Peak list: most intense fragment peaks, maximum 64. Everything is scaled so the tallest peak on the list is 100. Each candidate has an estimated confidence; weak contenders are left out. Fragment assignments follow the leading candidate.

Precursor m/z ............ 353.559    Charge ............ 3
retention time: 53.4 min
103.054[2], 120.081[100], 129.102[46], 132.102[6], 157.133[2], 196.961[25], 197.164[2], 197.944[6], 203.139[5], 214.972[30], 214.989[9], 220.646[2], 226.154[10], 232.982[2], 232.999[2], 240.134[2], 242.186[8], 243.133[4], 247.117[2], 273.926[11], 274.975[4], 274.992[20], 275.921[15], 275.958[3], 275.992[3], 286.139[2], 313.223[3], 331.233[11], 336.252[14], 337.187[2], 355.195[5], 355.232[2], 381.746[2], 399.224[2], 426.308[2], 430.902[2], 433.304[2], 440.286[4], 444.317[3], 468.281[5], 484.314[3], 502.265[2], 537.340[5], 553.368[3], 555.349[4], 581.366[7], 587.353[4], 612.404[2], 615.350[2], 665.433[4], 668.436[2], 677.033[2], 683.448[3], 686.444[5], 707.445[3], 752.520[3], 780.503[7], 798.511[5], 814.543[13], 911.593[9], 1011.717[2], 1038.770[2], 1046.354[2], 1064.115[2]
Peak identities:
132.102 → y1
203.139 → y2
331.233 → y3
444.317 → y4
686.444 → y6
814.543 → y7
911.593 → y8
502.265 → b4
615.350 → b5
313.223 → y3-18
426.308 → y4-18
668.436 → y6-18
587.353 → a5
337.187 → PKE-18 internal
355.195 → PKE internal
468.281 → PKEL internal
484.314 → KELL internal
581.366 → PKELL internal
120.081 → immonium F
Matches: {"FPKELLKAL": "firm"}
Calculated monoisotopic mass: 1057.6536 Da
Share of listed intensity explained: 40%
Bonds covered: 8 of 8
From protein: PH and SEC7 domain-containing protein 4 (PSD4, Q8NDX1)
Organism: Homo sapiens
Neutral mass: 1057.655 Da
Order not fixed by the main ion series: none

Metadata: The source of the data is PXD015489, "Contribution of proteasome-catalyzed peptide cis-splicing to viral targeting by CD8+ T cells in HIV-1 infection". Organism of origin: Homo sapiens. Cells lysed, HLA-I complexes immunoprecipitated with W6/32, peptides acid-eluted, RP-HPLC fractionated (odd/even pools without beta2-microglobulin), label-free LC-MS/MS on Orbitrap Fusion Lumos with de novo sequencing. Conditions of this sample: strain: C8166; material: T cell line cells; treatment: uninfected; extract: HLA class I-bound peptides (W6/32 immunoprecipitation). Protease: none. Note that the instrument was Orbitrap Fusion Lumos.